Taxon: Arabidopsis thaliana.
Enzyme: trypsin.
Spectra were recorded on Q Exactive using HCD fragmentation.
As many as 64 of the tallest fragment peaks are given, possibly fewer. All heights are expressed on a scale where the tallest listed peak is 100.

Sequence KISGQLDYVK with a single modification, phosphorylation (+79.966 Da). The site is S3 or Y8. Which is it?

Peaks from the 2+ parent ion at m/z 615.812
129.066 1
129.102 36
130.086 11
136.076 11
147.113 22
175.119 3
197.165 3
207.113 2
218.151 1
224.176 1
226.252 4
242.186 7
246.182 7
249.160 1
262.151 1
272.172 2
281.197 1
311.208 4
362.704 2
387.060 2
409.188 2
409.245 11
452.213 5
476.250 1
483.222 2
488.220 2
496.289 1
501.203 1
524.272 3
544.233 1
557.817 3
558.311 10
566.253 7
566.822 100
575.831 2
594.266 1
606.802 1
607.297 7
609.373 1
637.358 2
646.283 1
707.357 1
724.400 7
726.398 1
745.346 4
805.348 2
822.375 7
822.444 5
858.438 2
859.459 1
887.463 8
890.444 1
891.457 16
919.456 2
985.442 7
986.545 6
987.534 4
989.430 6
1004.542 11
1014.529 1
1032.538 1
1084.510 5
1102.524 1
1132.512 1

The peptide is KIS(+79.97)GQLDYVK; the site is S3. The evidence from y3 at 409.245, b7 at 822.375 and y7 at 822.444 fits S3 and not Y8.

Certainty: 0.99
Peak identities: 129.102 (y1-H2O), 130.086 (y1-NH3), 136.076 (Imm-Y), 147.113 (y1), 224.176 (b2-H2O), 242.186 (b2), 246.182 (y2), 311.208 (b3-H3PO4), 362.704 (b7-H3PO4++), 409.188 (b3), 409.245 (y3), 496.289 (b5-H3PO4), 524.272 (y4), 566.822 (precursor-H3PO4++), 594.266 (b5), 606.802 (precursor-H2O++), 607.297 (precursor-NH3++), 609.373 (b6-H3PO4), 637.358 (y5), 707.357 (b6), 724.400 (b7-H3PO4), 805.348 (b7-NH3), 822.375 (b7), 822.444 (y7), 887.463 (b8-H3PO4), 891.457 (y8-H3PO4), 985.442 (b8), 989.430 (y8), 1004.542 (y9-H3PO4), 1084.510 (b9), 1102.524 (y9)